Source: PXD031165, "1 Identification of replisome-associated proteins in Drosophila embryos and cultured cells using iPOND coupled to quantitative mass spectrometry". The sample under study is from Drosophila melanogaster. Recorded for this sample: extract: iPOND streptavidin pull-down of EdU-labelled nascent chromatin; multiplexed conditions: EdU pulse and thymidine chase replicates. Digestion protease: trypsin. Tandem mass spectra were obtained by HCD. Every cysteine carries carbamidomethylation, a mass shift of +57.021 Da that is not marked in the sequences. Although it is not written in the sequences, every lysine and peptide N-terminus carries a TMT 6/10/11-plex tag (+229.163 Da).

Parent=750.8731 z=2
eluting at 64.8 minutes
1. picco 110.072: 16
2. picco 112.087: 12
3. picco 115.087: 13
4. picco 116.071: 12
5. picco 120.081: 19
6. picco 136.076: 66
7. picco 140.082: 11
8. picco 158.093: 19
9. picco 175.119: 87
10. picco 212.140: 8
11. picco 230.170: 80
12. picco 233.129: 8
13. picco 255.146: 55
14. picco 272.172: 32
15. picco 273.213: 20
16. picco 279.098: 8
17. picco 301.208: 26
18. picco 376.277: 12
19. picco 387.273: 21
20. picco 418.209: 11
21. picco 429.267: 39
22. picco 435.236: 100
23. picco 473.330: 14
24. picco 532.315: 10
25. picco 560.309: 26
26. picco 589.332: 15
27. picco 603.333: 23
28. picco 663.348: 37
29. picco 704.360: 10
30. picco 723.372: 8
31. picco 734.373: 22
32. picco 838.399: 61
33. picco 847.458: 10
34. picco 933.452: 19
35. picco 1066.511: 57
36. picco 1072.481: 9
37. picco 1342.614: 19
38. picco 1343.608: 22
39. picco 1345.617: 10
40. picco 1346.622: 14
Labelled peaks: 175.119 y1, 272.172 y2, 435.236 y3, 663.348 y5, 1072.481 y8, 301.208 b1, 429.267 b2, 560.309 b3, 723.372 b4, 838.399 b5, 1066.511 b7, 158.093 y1-NH3, 255.146 y2-NH3, 418.209 y3-NH3, 273.213 a1, 532.315 a3, 279.098 internal-YD, 112.087 Imm-R-NH3, 136.076 Imm-Y, 230.170 intact tag
Putative peptide: AQMYDLDYPR
Confidence in the match: confident
Next best: n/a
Modifications: only the fixed ones
Formula: C64[13C]4H102N15[15N]O20S
Monoisotopic mass: 1499.7282 Da
Precursor error: +2.3 ppm
Intensity explained: 72%
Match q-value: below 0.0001
Order not fixed by the main ion series: L6-D7